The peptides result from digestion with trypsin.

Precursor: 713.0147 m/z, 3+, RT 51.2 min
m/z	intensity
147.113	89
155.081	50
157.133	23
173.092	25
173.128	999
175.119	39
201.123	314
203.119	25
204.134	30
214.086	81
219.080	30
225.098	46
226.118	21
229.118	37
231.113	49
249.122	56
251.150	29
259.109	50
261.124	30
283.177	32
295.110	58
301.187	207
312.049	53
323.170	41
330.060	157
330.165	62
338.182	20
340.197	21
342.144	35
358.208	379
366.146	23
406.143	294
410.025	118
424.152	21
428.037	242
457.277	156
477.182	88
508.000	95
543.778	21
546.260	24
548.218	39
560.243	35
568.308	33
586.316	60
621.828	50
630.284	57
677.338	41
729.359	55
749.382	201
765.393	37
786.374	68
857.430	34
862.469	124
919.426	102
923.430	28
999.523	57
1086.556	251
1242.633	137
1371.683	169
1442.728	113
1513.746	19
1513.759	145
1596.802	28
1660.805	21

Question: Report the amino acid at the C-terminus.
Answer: Lysine, written K.

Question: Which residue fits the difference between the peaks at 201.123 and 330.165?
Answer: The residue mass of glutamate (E) is 129.043, which matches the gap of 129.042.

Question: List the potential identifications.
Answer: TVEFM(+15.99)AAEGVSHLYEVGPGK, 99%

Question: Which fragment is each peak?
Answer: 147.113 is y1, 204.134 is y2, 301.187 is y3, 358.208 is y4, 457.277 is y5, 586.316 is y6, 749.382 is y7, 862.469 is y8, 999.523 is y9, 1086.556 is y10, 543.778 is y10^2+, 1242.633 is y12, 621.828 is y12^2+, 1371.683 is y13, 1442.728 is y14, 1513.759 is y15, 1660.805 is y16, 201.123 is b2, 330.165 is b3, 283.177 is y3-18, 340.197 is y4-18, 568.308 is y6-18, 677.338 is y13-18^2+, 1596.802 is y16-64, 173.128 is a2, 155.081 is internal-GP, 219.080 is internal-M(+15.99)A, 225.098 is internal-SH, 229.118 is internal-VE, 251.150 is internal-HL, 295.110 is internal-FM(+15.99), 338.182 is internal-SHL, 366.146 is internal-FM(+15.99)A, 406.143 is internal-EFM(+15.99)-18, 424.152 is internal-EFM(+15.99)